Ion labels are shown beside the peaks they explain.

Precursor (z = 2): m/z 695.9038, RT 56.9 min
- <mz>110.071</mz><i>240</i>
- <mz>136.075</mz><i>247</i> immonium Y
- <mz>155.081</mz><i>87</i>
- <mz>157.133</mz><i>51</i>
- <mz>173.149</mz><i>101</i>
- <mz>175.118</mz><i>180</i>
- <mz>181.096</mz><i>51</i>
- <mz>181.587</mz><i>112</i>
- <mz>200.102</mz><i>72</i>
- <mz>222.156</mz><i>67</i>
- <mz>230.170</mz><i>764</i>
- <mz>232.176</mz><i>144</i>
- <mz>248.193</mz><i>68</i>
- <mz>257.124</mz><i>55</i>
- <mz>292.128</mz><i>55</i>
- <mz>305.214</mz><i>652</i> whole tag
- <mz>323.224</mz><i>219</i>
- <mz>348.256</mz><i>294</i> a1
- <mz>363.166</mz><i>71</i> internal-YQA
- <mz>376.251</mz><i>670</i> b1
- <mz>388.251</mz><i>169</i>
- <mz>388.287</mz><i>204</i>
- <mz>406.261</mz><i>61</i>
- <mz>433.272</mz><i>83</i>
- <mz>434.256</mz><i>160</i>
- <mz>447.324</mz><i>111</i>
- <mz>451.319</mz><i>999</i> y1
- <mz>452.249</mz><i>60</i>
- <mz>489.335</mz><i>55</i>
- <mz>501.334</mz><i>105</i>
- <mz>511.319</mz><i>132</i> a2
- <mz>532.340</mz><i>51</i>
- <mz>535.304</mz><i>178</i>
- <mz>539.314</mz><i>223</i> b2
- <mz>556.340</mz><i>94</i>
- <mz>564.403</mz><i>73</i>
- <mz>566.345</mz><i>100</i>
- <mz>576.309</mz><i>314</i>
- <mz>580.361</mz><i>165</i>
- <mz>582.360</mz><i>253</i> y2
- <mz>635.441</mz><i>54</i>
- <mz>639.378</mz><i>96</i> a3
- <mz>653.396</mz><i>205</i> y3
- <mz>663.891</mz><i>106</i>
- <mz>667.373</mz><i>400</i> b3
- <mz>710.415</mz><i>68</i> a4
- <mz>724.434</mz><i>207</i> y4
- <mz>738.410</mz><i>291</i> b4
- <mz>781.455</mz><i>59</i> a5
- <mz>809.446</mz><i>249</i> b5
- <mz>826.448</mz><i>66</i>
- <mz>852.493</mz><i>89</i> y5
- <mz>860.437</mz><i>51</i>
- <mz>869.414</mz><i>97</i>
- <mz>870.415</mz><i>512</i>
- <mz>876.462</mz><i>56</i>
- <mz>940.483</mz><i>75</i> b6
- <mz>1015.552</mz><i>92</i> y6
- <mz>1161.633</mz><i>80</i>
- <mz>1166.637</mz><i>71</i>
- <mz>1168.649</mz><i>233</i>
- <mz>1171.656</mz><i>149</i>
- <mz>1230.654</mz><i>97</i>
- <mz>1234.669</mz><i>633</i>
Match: (+304.21)-AYQAAMK(+304.21) (near certain, 99%)
Modifications: a TMTpro tag on the N-terminus and a TMTpro tag on K7
Formula: C50[13C]14H105N11[15N]4O16S
Calculated monoisotopic mass: 1389.7936 Da
Precursor error: -0.4 ppm
Explained intensity: 45%
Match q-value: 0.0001

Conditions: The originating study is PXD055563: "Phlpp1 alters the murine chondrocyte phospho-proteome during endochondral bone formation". Organism(s): Mus musculus. Sample details: material: chondrocytes; extract: total protein (unenriched); fraction: 12. Peptides were generated by digestion with trypsin. Instrument | Orbitrap Fusion Lumos.